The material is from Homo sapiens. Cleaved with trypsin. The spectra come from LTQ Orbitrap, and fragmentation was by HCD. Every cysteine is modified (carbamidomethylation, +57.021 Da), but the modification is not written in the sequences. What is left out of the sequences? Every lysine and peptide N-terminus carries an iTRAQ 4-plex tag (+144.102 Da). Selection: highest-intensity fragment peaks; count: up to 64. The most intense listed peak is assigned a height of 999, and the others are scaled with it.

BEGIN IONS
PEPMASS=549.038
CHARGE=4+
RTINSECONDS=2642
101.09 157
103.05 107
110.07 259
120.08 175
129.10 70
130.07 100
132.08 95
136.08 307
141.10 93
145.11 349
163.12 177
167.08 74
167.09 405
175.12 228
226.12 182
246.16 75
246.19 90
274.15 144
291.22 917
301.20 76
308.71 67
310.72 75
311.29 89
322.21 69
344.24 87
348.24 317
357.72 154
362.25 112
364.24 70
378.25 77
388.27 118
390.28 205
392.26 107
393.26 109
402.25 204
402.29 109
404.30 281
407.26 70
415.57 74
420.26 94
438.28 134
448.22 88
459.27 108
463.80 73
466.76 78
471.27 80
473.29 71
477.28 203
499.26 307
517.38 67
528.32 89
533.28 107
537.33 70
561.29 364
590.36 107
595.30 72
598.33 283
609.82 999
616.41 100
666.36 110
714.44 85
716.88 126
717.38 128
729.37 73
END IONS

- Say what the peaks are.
  y1 +K = 291.22 | y2 +T = 392.26 | y8++ = 561.29 | y9++ +P = 609.82 | y10++ +L = 666.36 | y11++ +T = 716.88 | b1 +E = 274.15 | b3 +PQ = 499.26 | b4 +V = 598.33 | a1 = 246.16 | a3 = 471.27 | Imm-Y = 136.08 | intact tag = 145.11 | y11++ 13C = 717.38

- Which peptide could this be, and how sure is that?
  EPQVYTLPPSREEMTK, 0.90